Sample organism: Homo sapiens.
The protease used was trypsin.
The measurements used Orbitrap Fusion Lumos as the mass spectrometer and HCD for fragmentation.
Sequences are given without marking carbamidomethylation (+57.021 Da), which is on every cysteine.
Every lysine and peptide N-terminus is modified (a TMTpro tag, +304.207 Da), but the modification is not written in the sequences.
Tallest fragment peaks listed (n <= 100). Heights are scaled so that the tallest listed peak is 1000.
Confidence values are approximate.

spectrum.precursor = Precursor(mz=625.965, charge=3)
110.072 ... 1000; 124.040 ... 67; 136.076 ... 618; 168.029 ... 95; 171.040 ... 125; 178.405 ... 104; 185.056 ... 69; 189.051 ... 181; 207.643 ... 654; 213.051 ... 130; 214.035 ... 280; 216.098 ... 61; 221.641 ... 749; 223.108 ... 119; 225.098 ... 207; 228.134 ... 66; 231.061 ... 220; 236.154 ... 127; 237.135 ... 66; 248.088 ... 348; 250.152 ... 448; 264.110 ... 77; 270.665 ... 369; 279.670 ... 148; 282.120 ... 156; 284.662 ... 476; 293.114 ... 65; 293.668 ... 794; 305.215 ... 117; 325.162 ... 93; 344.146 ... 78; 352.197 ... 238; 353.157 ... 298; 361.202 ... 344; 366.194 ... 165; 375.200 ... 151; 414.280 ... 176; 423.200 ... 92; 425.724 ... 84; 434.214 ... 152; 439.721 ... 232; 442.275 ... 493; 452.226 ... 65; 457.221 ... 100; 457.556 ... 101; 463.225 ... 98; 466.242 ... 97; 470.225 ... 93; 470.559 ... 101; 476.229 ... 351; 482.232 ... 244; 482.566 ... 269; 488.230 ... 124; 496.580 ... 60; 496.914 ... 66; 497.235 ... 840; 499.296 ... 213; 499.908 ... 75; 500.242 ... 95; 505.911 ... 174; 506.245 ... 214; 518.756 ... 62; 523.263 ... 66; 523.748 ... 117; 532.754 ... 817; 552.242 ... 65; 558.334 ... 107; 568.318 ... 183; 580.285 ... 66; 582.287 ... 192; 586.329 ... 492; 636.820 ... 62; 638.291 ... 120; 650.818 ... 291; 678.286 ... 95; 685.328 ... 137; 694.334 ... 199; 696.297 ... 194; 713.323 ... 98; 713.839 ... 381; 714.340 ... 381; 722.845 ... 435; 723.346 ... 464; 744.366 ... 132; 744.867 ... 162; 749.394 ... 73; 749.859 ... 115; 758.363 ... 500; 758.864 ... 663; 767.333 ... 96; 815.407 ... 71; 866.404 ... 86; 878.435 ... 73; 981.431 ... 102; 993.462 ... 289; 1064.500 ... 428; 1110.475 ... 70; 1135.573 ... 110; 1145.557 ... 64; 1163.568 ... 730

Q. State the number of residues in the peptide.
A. Number of residues: 15.

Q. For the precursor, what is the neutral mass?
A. Result 1874.873 Da; calc: (m/z − 1.00728) × 3.

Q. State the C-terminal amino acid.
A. Aspartate, written D.

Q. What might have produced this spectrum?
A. HGSYEDAVHSGALND (prob. 0.99)

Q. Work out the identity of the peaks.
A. 248.09 y2; 713.32 y7; 442.28 b1; 221.64 b1²⁺; 499.30 b2; 250.15 b2²⁺; 586.33 b3; 293.67 b3²⁺; 749.39 b4; 375.20 b4²⁺; 878.44 b5; 439.72 b5²⁺; 993.46 b6; 497.24 b6²⁺; 1064.50 b7; 532.75 b7²⁺; 1163.57 b8; 582.29 b8²⁺; 650.82 b9²⁺; 694.33 b10²⁺; 722.85 b11²⁺; 758.36 b12²⁺; 231.06 y2-NH3; 344.15 y3-NH3; 696.30 y7-NH3; 866.40 y9-NH3; 981.43 y10-NH3; 1110.48 y11-NH3; 568.32 b3-H2O; 284.66 b3-H2O²⁺; 366.19 b4-H2O²⁺; 488.23 b6-H2O²⁺; 523.75 b7-H2O²⁺; 1145.56 b8-H2O; 685.33 b10-H2O²⁺; 713.84 b11-H2O²⁺; 414.28 a1; 558.33 a3; 1135.57 a8; 216.10 internal-SGA; 225.10 internal-HS; 228.13 internal-LN; 237.14 internal-VH; 264.11 internal-HSG-H2O; 282.12 internal-HSG; 293.11 internal-YE; 353.16 internal-HSGA; 423.20 internal-DAVH; 110.07 H immonium; 136.08 Y immonium; 305.22 tag ion; 714.34 b11-H2O²⁺+i; 723.35 b11²⁺+i; 758.86 b12²⁺+i

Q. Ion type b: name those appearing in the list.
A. b1, b2, b3, b4, b5, b6, b7, b8, b9, b10, b11 and b12.

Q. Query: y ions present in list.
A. y2 and y7.

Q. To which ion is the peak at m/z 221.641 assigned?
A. At m/z 221.641: b1²⁺, corresponding to the first residue (H), charge 2+.